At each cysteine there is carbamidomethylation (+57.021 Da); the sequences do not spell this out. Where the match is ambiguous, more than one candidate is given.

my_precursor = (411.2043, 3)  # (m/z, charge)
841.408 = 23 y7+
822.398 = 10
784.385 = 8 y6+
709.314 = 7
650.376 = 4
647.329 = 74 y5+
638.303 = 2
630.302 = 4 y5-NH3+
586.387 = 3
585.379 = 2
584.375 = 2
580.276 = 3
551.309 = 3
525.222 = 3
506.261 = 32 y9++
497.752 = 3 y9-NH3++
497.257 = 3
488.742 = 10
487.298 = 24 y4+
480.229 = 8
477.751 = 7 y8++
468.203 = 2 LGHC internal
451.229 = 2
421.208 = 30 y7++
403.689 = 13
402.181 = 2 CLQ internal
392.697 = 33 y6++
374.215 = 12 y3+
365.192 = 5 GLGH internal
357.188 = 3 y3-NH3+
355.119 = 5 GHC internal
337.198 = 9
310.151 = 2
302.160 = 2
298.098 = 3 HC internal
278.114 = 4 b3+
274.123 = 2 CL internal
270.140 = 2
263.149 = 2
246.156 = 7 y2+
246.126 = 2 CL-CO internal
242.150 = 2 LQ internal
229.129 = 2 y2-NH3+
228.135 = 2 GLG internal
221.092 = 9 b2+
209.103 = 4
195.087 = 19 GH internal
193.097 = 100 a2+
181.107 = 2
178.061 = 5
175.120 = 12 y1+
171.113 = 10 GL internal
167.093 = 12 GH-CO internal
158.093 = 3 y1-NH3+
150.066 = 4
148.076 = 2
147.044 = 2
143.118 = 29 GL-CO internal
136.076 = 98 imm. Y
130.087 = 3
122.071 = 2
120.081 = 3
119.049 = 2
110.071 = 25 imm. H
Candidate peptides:
#1 GYGLGHCLQAR (99%)
Formula: C52H82N18O15S
Mass error: -1.4 ppm
Intensity explained: 84%
Cleavages seen: 9 of 10
Precursor neutral mass: 1230.591 Da
Stretches of unproven order: G1-Y2

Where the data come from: The method of fragmentation was HCD. Source: synthetic peptides.